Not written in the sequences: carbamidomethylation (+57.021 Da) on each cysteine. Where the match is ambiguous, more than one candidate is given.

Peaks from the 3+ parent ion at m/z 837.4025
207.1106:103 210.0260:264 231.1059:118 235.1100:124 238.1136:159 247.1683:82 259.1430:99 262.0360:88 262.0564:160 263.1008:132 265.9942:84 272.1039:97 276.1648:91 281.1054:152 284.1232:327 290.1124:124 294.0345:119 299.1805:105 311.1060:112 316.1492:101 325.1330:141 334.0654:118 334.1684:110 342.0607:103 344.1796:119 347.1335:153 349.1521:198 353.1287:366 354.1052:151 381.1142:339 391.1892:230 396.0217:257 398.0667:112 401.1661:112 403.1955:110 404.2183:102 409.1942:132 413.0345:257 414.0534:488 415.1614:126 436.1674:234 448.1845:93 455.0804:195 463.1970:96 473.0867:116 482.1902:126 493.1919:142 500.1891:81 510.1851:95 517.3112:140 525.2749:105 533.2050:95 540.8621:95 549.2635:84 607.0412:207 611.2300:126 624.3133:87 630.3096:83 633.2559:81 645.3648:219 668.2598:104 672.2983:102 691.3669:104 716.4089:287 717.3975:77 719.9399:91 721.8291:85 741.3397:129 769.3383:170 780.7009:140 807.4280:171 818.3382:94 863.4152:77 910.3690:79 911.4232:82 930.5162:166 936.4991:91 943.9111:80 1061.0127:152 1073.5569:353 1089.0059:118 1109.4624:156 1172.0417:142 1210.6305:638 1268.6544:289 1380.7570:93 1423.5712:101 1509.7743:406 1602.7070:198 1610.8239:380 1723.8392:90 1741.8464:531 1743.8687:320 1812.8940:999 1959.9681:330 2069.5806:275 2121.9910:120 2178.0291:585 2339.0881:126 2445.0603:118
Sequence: GIYGCFAMTELGHGSNVAQLQTR
Chance of being right: 98%
Chemical formula: C107H168N32O34S2
Monoisotopic mass: 2509.1842 Da
Error: +0.6 ppm
Explained intensity: 33%
Protein's organism: Saccharomyces cerevisiae
Order taken from the database: G1-I2, G4-C5, L11-G12, G14-V17, T22-R23
Ions assigned: y2-NH3 (259.14); y2 (276.16); internal TEL (344.18); y3 (404.22); internal GCFA (436.17); internal CFAM (510.19); y4 (517.31); y5 (645.36); y6 (716.41); a7 (741.34); b7 (769.34); y21^3+ (780.70); y10 (1073.56); y20^2+ (1089.01); y11 (1210.63); y13 (1380.76); y14 (1509.77); y15 (1610.82); y16-H2O (1723.84); y16 (1741.85); y17 (1812.89); y18 (1959.97)

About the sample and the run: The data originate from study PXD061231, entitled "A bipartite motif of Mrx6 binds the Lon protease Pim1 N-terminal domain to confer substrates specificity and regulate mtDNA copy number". The sample material stems from Saccharomyces cerevisiae. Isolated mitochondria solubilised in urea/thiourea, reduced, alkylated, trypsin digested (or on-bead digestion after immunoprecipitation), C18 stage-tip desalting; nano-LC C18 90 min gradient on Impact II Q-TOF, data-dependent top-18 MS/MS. Experimental condition: material: mitochondria. The peptides result from digestion with trypsin. The measurements were made on impact II. Where isotope peaks gave a fragment's charge, it was converted to its singly charged m/z.